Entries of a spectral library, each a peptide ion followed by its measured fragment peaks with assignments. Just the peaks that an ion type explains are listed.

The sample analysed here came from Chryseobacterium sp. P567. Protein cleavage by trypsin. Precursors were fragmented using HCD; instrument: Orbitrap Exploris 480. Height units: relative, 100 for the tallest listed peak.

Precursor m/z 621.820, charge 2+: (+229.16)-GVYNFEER
175.119  100.00 y1
304.161  97.40 y2
663.366  89.32 b4
939.476  69.22 b6
120.081  49.12 imm F
810.433  44.31 b5
386.260  39.21 b2
230.170  33.17 whole tag
549.323  33.01 b3
1068.511  29.73 b7
782.439  27.62 a5
857.377  22.89 y6
911.482  22.21 a6
287.192  21.43 b1
358.265  20.41 a2
158.092  19.34 y1-NH3
287.135  14.30 y2-NH3
112.087  12.49 imm R-NH3
136.076  11.55 imm Y
1040.524  10.24 a7
956.444  9.70 y7
613.307  9.53 p-NH3++
694.315  9.14 y5
612.813  8.78 p-H2O++
635.371  8.27 a4
677.288  8.22 y5-NH3
580.272  7.54 y4
521.329  6.44 a3
922.450  5.93 b6-NH3
278.113  5.57 internal YN
259.196  5.22 a1
277.118  4.95 internal FE
563.246  4.76 y4-NH3
433.204  3.76 y3
286.151  3.69 y2-H2O
157.108  3.36 y1-H2O
262.118  2.73 internal NF
416.177  2.70 y3-NH3
234.124  2.53 internal NF-CO
How sure: 99%

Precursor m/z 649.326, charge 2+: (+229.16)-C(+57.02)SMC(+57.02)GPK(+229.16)
230.170  100.00 whole tag
390.202  31.36 b1
530.350  25.14 y3
473.330  23.45 y2
608.275  18.24 b3
477.233  17.19 b2
362.207  15.51 a1
690.382  12.49 y4
825.325  12.02 b5
908.455  10.48 y6
376.276  10.24 y1
768.304  9.04 b4
641.318  8.88 p-NH3++ iso1
640.818  5.92 p-NH3++
449.239  5.48 a2
580.279  5.45 a3
455.319  4.72 y2-H2O
How sure: 99%

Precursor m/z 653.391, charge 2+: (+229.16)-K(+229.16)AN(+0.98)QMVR
533.286  100.00 y4
773.491  78.38 b3
644.878  42.16 p-NH3++
175.119  31.45 y1
230.170  20.10 whole tag
648.313  13.95 y5
516.799  11.70 b5++
587.428  11.08 b1
658.466  9.34 b2
644.388  9.00 p-H2O++
1032.588  7.88 b5
566.333  7.82 b6++
515.276  7.77 y4-H2O
451.280  6.07 b4++
516.261  5.60 y4-NH3
901.553  5.17 b4
719.350  4.97 y6
257.160  3.62 y2-NH3
559.433  3.27 a1
405.228  2.97 y3
158.092  2.37 y1-NH3
630.471  2.33 a2
1004.597  2.31 a5
631.287  2.23 y5-NH3
274.187  1.83 y2
How sure: 99%

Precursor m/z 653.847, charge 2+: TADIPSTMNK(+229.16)
906.490  100.00 y6
288.119  96.18 b3
230.170  30.78 whole tag
173.092  27.84 b2
809.438  25.44 y5
490.319  24.87 y2
722.407  18.09 y4
621.360  16.64 y3
453.749  16.24 y6++
145.097  15.98 a2
376.276  15.86 y1
373.208  8.38 a4
268.129  7.31 internal PST-H2O
185.092  6.71 internal PS
157.097  5.39 internal PS-CO
888.482  4.94 y6-H2O
889.464  4.87 y6-NH3
286.139  4.24 internal PST
270.108  3.51 b3-H2O
167.081  2.83 internal PS-H2O
1134.606  2.27 y8
401.203  2.03 b4
473.291  2.03 y2-NH3
How sure: 99%

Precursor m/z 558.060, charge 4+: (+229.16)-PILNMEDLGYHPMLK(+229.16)
717.452  100.00 y4
667.433  55.52 b4
110.071  49.90 imm H
440.307  44.53 b2
553.391  32.06 b3
376.275  18.03 y1
230.170  15.95 whole tag
412.312  13.32 a2
489.359  13.32 y2
651.857  12.23 y9++
427.759  11.43 y5++
620.400  10.97 y3
594.343  10.44 y8++
537.802  10.41 y7++
136.075  9.37 imm Y
359.230  8.48 y4++
358.150  8.18 internal GYH
798.473  7.96 b5
716.377  5.73 y10++
286.139  5.03 internal DLG
854.512  5.02 y5
301.130  4.89 internal YH
1042.542  4.69 b7
707.372  4.45 y10-H2O++
639.440  4.24 a4
201.123  4.16 internal DL-CO
235.119  4.04 internal HP
525.396  3.73 a3
471.235  3.43 internal LGYH
273.134  3.17 internal YH-CO
229.101  3.11 internal PM
1025.514  2.98 b7-NH3
229.117  2.97 internal DL
228.134  2.84 internal LN
781.897  2.26 y11++
770.477  2.23 a5
261.090  2.17 internal ME
245.077  2.06 internal ED
201.105  2.04 internal PM-CO
376.117  2.00 internal MED
1074.586  1.84 y7
233.095  1.83 internal ME-CO
How sure: 99%

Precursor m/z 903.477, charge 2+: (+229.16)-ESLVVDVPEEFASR
230.170  100.00 whole tag
872.491  66.60 b6
934.463  56.42 y8
120.081  55.72 imm F
559.328  48.55 b3
446.245  36.06 b2
658.399  34.93 b4
359.213  33.55 b1
971.559  28.13 b7
835.393  23.24 y7
175.119  21.72 y1
531.335  18.38 a3
480.258  17.48 y4
331.217  16.06 a1
757.467  15.45 b5
609.299  10.87 y5
356.145  10.29 internal PEE
1247.625  10.16 y11
1148.554  9.46 y10
418.249  9.32 a2
1049.485  9.30 y9
630.401  6.66 a4
How sure: 99%